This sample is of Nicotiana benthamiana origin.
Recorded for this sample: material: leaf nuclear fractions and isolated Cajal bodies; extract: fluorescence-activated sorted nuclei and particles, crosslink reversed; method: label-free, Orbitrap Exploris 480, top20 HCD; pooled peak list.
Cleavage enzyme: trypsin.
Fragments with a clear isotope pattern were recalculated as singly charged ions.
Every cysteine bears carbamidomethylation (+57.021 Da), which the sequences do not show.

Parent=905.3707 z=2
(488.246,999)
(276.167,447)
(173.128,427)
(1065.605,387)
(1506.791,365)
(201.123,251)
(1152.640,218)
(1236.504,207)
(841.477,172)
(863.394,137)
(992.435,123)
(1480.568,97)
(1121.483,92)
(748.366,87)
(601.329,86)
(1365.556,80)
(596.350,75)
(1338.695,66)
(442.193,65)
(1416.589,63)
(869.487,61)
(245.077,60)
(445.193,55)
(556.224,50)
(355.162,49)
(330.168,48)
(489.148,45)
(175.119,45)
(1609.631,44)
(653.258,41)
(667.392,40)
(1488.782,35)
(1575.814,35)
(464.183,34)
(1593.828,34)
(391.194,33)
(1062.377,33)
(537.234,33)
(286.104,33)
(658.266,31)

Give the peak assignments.
- 488.25: y4
- 276.17: y2
- 173.13: a2
- 201.12: b2
- 1236.50: y10
- 863.39: y7
- 992.44: y8
- 1480.57: y12
- 1121.48: y9
- 748.37: y6
- 601.33: y5
- 1365.56: y11
- 245.08: internal ED
- 445.19: b4
- 556.22: b5-H2O
- 330.17: b3
- 489.15: internal EDED
- 175.12: y1
- 1609.63: y13
- 391.19: y3
- 1062.38: b9

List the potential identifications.
SLEDEDEEDM(+15.99)IPDTR
ID confidence: 99%

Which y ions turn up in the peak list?
y1, y2, y3, y4, y5, y6, y7, y8, y9, y10, y11, y12 and y13.

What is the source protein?
Nuclear pore complex protein Nup96 homolog isoform X1 (LOC104224181, A0A1U7WHF4, Nicotiana sylvestris), residues 512 to 526 (shared; other genes: 2).

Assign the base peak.
m/z 488.246: y4, the last 4 residues (PDTR), charge 1+.

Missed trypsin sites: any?
No missed sites.